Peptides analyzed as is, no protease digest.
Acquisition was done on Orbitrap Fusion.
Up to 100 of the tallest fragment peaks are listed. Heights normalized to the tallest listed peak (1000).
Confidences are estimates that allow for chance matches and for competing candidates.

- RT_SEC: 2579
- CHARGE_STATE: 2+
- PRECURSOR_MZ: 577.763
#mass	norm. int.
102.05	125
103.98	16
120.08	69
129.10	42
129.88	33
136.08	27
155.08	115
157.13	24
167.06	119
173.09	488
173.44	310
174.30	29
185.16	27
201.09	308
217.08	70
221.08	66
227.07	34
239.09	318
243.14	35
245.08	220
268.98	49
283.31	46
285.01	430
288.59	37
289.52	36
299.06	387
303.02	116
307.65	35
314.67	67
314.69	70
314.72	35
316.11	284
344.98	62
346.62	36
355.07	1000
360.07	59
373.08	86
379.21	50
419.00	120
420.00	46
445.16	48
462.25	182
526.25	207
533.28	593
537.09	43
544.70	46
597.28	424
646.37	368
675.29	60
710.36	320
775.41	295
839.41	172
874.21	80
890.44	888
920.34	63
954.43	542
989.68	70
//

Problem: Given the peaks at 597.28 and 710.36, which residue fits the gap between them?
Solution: The spacing comes out at 113.08. That corresponds to leucine or isoleucine (L/I), residue mass 113.08.

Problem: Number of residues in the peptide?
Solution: Number of residues: 10.

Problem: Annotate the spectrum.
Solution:
102.05	imm. E
120.08	imm. F
173.09	a2
201.09	b2
316.11	b3
379.21	y3
445.16	b4
462.25	y4-64
526.25	y4
533.28	y5-64
597.28	y5
646.37	y6-64
710.36	y6
775.41	y7-64
839.41	y7
890.44	y8-64
954.43	y8

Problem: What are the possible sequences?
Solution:
1. AEDELAM[Oxidation]RGF | firm

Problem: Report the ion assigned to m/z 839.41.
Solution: At m/z 839.41 the ion is y7, which denotes the last 7 residues (ELAMRGF), charge 1+.

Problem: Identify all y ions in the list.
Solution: y3, y4, y5, y6, y7 and y8.

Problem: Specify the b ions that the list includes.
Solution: b2, b3 and b4.

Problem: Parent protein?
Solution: Exosome complex component RRP4 (EXOSC2, Q13868), residues 125 to 134.